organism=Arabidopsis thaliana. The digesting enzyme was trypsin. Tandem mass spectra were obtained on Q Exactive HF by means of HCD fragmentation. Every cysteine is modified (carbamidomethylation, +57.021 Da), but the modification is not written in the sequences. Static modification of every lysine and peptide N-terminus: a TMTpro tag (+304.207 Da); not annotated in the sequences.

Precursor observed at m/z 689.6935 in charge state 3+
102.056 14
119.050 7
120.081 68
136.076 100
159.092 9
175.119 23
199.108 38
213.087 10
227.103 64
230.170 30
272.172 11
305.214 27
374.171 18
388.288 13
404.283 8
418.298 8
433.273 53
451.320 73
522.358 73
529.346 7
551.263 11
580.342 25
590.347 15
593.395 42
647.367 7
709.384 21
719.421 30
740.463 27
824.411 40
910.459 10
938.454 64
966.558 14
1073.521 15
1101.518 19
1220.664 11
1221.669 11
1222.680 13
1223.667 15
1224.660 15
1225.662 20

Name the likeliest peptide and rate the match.
QFEDNYPEFAAK 99%

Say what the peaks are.
- y_1, 451.320
- y_2, 522.358
- y_3, 593.395
- y_4, 740.463
- y_6, 966.558
- b_1, 433.273
- b_2, 580.342
- b_3, 709.384
- b_4, 824.411
- b_5, 938.454
- b_6, 1101.518
- y_8-H2O, 1225.662
- a_5, 910.459
- a_6, 1073.521
- PE-CO internal, 199.108
- PE internal, 227.103
- PEF internal, 374.171
- immonium E, 102.056
- immonium F, 120.081
- immonium Y, 136.076
- tag ion, 305.214

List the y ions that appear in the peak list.
y1, y2, y3, y4 and y6.

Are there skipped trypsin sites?
Zero missed sites.